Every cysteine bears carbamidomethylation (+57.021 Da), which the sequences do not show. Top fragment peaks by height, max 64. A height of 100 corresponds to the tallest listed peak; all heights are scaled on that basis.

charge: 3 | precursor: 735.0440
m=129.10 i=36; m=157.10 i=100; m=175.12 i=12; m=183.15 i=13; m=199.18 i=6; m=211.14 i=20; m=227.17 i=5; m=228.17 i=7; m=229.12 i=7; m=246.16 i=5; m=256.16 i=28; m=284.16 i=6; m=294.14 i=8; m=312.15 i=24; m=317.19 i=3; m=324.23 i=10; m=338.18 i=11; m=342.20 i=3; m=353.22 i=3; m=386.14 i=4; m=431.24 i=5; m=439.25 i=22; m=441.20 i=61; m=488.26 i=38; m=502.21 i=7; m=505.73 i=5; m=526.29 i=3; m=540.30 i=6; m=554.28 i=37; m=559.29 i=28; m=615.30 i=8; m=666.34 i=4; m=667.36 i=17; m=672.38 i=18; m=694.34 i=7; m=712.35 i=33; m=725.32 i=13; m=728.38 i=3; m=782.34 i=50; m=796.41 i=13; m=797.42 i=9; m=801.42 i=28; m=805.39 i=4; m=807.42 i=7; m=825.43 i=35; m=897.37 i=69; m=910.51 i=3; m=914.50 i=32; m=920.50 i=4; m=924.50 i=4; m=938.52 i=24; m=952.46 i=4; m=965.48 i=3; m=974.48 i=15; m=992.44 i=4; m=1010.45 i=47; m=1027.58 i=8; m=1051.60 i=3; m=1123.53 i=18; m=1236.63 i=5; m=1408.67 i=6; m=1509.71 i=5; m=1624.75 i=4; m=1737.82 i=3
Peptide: [+43.0058]-LVPLLDTGDIIIDGGNSEYR, probability 0.99
Formula: C96H155N25O34
Monoisotopic mass: 2202.1168 Da
Precursor mass error: -3.0 ppm
Explained intensity: 52%
Bonds covered: 15 of 19
Source protein: 6-phosphogluconate dehydrogenase, decarboxylating (PGD, P52209)
Location: 88-107
Protein's organism: Homo sapiens
Order not shown by the fragments: G8-D9, G15-E18
Peak labels:
ion	m/z
b(1)+	157.10
y(8)+	897.37
y(7)+	782.34
y(9)+	1010.45
a(1)+	129.10
b(2)+	256.16
PLLD internal	439.25
PL internal	211.14
y(10)+	1123.53
y(18)++	974.48
PL-CO internal	183.15
y(6)+	725.32
y(1)+	175.12
y(2)+	338.18
PLL internal	324.23
LD internal	229.12
a(2)+	228.17
y(13)+	1408.67
LL-CO internal	199.18
PLLDT internal	540.30
y(11)+	1236.63
LL internal	227.17
y(9)++	505.73
y(14)+	1509.71
y(15)+	1624.75
y(9)-H2O+	992.44
y(16)+	1737.82
b(3)+	353.22
y(18)-H2O++	965.48

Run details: Source species: Homo sapiens. The sample: material: cell line; strain: 59M. The proteins were cleaved with trypsin. The fragmentation method was HCD.